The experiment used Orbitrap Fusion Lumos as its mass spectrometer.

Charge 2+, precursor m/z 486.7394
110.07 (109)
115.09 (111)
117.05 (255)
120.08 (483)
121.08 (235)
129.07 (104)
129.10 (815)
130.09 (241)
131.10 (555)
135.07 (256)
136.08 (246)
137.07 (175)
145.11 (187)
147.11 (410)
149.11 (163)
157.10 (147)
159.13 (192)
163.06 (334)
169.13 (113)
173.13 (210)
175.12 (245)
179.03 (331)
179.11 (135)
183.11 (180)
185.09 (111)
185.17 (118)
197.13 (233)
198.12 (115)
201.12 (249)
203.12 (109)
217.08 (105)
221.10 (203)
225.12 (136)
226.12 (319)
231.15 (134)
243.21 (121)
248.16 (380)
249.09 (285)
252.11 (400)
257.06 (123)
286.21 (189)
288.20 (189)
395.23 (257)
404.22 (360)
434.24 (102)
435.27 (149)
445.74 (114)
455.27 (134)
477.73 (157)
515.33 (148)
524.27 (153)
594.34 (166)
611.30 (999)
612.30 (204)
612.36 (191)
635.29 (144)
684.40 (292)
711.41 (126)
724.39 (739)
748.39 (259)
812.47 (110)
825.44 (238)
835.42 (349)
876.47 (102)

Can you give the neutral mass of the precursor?
971.464 Da, which is the difference m/z − 1.00728 multiplied by 2.

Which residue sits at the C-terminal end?
K, lysine.

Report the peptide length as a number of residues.
The peptide has 8 residues.

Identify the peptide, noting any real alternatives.
M(ox)TLSEFTK
Confidence in the match: 99%

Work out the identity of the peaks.
120.08 = imm(F), 129.10 = y1-18, 130.09 = y1-17, 147.11 = y1, 185.09 = b2-64, 221.10 = a2, 248.16 = y2, 249.09 = b2, 395.23 = y3, 404.22 = y7-18^2, 477.73 = precursor-18^2, 524.27 = y4, 611.30 = y5, 612.30 = y5 13C, 724.39 = y6, 825.44 = y7

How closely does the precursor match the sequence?
m/z (calc) = 486.7390; error = +0.9 ppm.

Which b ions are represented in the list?
b2.